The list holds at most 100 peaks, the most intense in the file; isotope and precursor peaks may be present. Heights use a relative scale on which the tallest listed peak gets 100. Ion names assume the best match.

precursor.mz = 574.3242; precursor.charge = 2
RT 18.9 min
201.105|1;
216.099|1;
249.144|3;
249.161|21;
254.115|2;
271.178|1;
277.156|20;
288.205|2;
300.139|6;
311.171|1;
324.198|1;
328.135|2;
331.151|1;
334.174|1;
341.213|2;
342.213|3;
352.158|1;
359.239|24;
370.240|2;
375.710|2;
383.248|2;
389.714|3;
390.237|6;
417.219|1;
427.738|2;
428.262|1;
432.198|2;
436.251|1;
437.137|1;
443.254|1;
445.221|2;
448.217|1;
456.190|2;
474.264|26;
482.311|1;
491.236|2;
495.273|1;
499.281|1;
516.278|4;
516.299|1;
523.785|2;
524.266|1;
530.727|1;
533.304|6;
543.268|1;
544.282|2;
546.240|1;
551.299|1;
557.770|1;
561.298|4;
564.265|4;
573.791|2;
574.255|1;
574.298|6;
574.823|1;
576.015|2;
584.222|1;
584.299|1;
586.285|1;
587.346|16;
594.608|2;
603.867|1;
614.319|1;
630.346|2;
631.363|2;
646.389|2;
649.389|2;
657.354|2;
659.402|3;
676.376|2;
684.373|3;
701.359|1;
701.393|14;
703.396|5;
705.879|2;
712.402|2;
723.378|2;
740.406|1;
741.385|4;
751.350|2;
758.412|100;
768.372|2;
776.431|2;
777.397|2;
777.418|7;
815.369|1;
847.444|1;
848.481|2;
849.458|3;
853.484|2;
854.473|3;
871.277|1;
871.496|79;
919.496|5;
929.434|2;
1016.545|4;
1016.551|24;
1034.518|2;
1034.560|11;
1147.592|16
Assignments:
mz,ion
758.412,y7
871.496,y8
474.264,y4
359.239,y3
249.161,a2
277.156,b2
587.346,y5
701.393,y6
1034.560,y9
390.237,b3
533.304,a5
741.385,y7-NH3
561.298,b5
342.213,y3-NH3
684.373,y6-NH3
854.473,y8-NH3
288.205,y2
657.354,b6-NH3
427.738,y8-NH3 2+
544.282,b5-NH3
436.251,y8 2+
448.217,int. YLGN
271.178,y2-NH3
334.174,int. YLG
Matches:
#1 LYLGNLN[+0.9840]ALR (high, 99%)
Calculated mass: 1146.6397 Da | Precursor error: -5.1 ppm | Explained intensity: 65% | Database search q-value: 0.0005 | Precursor neutral mass: 1146.634 Da | Order not fixed by the main ion series: L9-R10

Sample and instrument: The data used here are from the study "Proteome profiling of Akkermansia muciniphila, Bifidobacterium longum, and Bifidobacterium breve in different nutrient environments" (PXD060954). The sample comes from Akkermansia muciniphila ATCC BAA-835. The protease here was trypsin. Acquired on timsTOF Pro.